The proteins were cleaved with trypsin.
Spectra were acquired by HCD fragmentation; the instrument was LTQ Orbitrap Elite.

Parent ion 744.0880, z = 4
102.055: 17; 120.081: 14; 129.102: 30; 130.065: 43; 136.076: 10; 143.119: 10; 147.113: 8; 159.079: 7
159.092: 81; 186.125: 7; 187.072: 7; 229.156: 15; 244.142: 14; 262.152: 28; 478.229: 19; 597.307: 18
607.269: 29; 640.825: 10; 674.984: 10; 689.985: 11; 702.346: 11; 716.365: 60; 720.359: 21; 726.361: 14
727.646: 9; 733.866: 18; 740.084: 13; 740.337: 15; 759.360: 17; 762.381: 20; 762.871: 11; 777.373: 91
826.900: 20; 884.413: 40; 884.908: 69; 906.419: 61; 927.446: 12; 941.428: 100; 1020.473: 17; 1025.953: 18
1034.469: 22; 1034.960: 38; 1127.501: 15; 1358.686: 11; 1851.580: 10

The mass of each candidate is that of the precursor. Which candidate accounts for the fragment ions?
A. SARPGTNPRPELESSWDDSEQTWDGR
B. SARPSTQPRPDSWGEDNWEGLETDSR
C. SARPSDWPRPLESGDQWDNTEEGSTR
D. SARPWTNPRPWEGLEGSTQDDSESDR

Which one? B, SARPSTQPRPDSWGEDNWEGLETDSR.

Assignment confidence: secure
Ion assignments:
- b17²⁺, 941.428
- y7, 777.373
- imm. W, 159.092
- b16²⁺ M+1, 884.908
- y8, 906.419
- b16²⁺, 884.413
- y5, 607.269
- y2, 262.152
- b18²⁺, 1034.469
- y6, 720.359
- b14²⁺, 762.381
- b15²⁺, 826.900
- y4, 478.229
- b18-NH3²⁺, 1025.953
- b13²⁺, 733.866
- b11²⁺, 597.307
- y7-H2O, 759.360
- imm. E, 102.055
- b20²⁺, 1127.501
- y2-H2O, 244.142
- b18³⁺, 689.985
- y6-H2O, 702.346
- b12²⁺, 640.825
- int. GE, 187.072
- b2, 159.079